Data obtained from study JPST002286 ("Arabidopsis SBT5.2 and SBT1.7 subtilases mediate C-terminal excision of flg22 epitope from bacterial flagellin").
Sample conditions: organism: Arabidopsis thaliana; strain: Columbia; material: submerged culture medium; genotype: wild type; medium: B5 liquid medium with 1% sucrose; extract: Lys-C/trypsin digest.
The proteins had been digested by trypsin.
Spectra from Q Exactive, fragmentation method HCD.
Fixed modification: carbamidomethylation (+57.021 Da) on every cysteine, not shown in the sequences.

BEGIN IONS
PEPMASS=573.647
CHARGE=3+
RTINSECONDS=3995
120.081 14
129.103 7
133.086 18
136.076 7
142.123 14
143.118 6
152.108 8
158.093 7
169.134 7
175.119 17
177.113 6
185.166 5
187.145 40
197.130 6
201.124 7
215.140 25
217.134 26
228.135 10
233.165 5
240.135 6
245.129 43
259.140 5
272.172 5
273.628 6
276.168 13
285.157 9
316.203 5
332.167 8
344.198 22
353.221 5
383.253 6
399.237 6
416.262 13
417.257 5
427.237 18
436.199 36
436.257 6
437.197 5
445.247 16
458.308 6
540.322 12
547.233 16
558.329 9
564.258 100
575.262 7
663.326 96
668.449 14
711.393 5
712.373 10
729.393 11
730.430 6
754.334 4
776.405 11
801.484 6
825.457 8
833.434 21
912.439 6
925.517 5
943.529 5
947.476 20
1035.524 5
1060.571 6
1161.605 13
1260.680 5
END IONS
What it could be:
1) LTPFVTLNGLVQCTR, probability 99%
Modified residues: only the fixed ones
Calculated mass: 1717.9185 Da
Bonds covered: 11 of 14
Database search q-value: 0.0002
Neutral mass: 1717.919 Da
Assigned peaks:
y4: 564.258
y5: 663.326
internal-PF: 245.129
a2: 187.145
y3: 436.199
internal-PF-CO: 217.134
b2: 215.140
internal-PFV: 344.198
y7: 833.434
y8: 947.476
y1: 175.119
internal-TPFV: 445.247
y4-NH3: 547.233
imm. F: 120.081
y10: 1161.605
y2: 276.168
b5-H2O: 540.322
y6: 776.405
internal-LN: 228.135
b5: 558.329
internal-LNG: 285.157
y5²⁺: 332.167
internal-VT: 201.124
y1-NH3: 158.093
b2-H2O: 197.130
y4-H2O²⁺: 273.628
y2-NH3: 259.140
y11: 1260.680
b9: 943.529
b9-H2O: 925.517